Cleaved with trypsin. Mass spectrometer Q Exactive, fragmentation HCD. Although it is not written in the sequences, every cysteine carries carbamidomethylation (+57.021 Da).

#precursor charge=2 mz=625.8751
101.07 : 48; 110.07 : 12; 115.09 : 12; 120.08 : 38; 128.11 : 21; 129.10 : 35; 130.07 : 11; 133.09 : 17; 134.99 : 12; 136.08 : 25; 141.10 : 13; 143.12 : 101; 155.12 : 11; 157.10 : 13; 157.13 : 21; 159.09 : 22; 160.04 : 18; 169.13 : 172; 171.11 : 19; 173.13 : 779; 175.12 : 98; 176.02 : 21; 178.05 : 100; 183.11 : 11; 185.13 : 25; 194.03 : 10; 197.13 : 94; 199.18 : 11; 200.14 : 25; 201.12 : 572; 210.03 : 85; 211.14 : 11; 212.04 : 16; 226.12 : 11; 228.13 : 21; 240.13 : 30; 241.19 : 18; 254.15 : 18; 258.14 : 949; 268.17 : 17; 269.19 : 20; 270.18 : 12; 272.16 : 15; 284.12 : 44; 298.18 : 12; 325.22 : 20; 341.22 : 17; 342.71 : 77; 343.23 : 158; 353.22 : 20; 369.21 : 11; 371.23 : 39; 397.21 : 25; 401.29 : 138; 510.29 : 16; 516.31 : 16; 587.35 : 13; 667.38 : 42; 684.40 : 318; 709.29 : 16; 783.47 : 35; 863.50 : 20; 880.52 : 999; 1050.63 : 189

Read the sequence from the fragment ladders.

Charge 2+ and m/z 625.8751 put the neutral mass of the precursor at 1249.736 Da.

The y-ion series, read from the C-terminus, with a start of 19.018 (water plus a proton):
y1 175.12: +156.10 = R
y3 401.29: +226.17 = a gap consistent with L/I + L/I
y4 516.31: +115.02 = D
y5 587.35: +71.04 = A
y6 684.40: +97.05 = P
y7 783.47: +99.07 = V
y8 880.52: +97.05 = P
y10 1050.63: +170.11 = a gap, perhaps A + V, or G + L/I
Last y ion to MH+: 200.11 = a gap, perhaps L/I + S, or T + V

b ladder as read from the N-terminus, with a proton (1.007) as the base:
b2 201.12: +200.11 = a gap, perhaps L/I + S, or T + V
b3 258.14: +57.02 = G
b4 371.23: +113.09 = L/I

Reading, N- to C-terminus: {200.11}GLPVPAD{226.17}R (unresolved stretches are given as masses). Mass does not tell L from I, so L stands for either.

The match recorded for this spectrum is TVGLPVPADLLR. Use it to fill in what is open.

200.11 Da is TV, whose residues add up to 200.116.
226.17 Da is LL, whose residues add up to 226.168.
Total: 1249.739 Da calculated, 1249.736 Da from the precursor.

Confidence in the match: secure
Matched peaks: {"175.12": "y(1)", "401.29": "y(3)", "516.31": "y(4)", "587.35": "y(5)", "684.40": "y(6)", "342.71": "y(6)^2", "783.47": "y(7)", "880.52": "y(8)", "1050.63": "y(10)", "201.12": "b(2)", "258.14": "b(3)", "371.23": "b(4)", "667.38": "y(6)-17", "863.50": "y(8)-17", "183.11": "b(2)-18", "240.13": "b(3)-18", "353.22": "b(4)-18", "173.13": "a(2)", "343.23": "a(4)", "129.10": "int. VG-28", "143.12": "int. GL-28", "157.10": "int. VG", "169.13": "int. PV-28", "171.11": "int. GL", "197.13": "int. PV", "211.14": "int. LP", "268.17": "int. GLP", "270.18": "int. VGL", "284.12": "int. PAD", "397.21": "int. PADL", "510.29": "int. PADLL"}